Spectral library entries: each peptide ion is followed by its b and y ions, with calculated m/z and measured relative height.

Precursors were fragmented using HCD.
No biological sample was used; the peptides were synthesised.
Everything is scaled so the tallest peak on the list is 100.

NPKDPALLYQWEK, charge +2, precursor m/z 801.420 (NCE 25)
147.113|8 y1, 212.103|9 b2, 276.155|8 y2, 340.198|20 b3
455.225|67 b4, 462.235|15 y3, 552.278|2 b5, 570.806|2 b10^2+
574.311|6 y9^2+, 590.293|10 y4, 623.315|5 b6, 631.824|1 y10^2+
663.846|2 b11^2+, 695.872|100 y11^2+, 728.367|3 b12^2+, 736.399|8 b7
744.398|43 y12^2+, 753.357|16 y5, 849.483|8 b8, 866.441|13 y6
979.525|7 y7, 1012.546|6 b9, 1050.562|3 y8, 1140.605|7 b10
1147.615|95 y9, 1262.642|48 y10, 1326.684|3 b11, 1390.737|8 y11
1455.727|3 b12

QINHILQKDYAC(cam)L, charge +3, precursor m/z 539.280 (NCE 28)
132.102|100 y1, 242.150|15 b2, 292.133|89 y2, 363.170|8 y3
493.252|30 b4, 545.804|9 b9^2+, 606.336|26 b5, 627.336|8 b10^2+
630.824|8 y10^2+, 662.854|50 b11^2+, 687.845|14 y11^2+, 742.869|8 b12^2+
769.355|17 y6, 847.478|33 b7, 897.413|23 y7, 1010.498|29 y8

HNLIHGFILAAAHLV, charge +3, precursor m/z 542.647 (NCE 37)
118.086|4 y1, 231.170|8 y2, 252.109|16 b2, 308.172|55 b5^2+
336.682|100 b6^2+, 365.193|20 b3, 368.229|20 y3, 410.217|50 b7^2+
439.266|7 y4, 466.759|42 b8^2+, 478.277|41 b4, 510.303|10 y5
523.301|39 b9^2+, 558.819|43 b10^2+, 581.341|9 y6, 594.338|18 b11^2+
615.336|8 b5, 672.358|8 b6, 694.425|9 y7, 819.426|8 b7
932.510|7 b8

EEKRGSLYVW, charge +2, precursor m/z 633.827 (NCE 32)
205.097|79 y1, 259.092|3 b2, 304.166|38 y2, 400.717|3 b7^2+
482.248|22 b8^2+, 504.785|6 y8^2+, 531.783|21 b9^2+, 543.289|5 b4
600.310|3 b5, 687.342|5 b6, 800.426|32 b7, 963.489|100 b8
1008.562|2 y8, 1062.558|58 b9